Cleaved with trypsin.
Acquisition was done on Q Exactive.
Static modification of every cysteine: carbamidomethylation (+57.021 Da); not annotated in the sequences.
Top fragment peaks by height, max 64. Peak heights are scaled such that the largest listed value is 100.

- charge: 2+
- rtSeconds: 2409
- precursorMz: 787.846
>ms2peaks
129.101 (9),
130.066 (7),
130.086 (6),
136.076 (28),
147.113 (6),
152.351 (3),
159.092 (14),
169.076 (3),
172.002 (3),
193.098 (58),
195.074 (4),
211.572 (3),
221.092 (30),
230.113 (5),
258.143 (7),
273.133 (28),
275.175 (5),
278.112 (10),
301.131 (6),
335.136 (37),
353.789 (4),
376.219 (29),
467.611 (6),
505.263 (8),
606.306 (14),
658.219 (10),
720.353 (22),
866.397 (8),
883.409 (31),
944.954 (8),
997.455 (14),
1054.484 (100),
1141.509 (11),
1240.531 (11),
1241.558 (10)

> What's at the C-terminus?
Lysine, written K.

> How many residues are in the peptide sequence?
Number of residues: 13.

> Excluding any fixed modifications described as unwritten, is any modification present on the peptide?
No.

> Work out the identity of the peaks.
y1-H2O = 129.101; y1-NH3 = 130.086; imm. Y = 136.076; y1 = 147.113; imm. W = 159.092; a2 = 193.098; b2 = 221.092; internal TQ = 230.113; y2-NH3 = 258.143; internal NW-CO = 273.133; y2 = 275.175; internal YN = 278.112; internal NW = 301.131; b3 = 335.136; y3 = 376.219; y4 = 505.263; y5 = 606.306; y6 = 720.353; y7-NH3 = 866.397; y7 = 883.409; y8 = 997.455; y9 = 1054.484

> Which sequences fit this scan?
GYNWGNYNTETQK
Probability: 0.99

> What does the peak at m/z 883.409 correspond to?
The peak at m/z 883.409 is y7: the last 7 residues (YNTETQK), charge 1+.

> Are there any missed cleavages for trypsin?
Zero.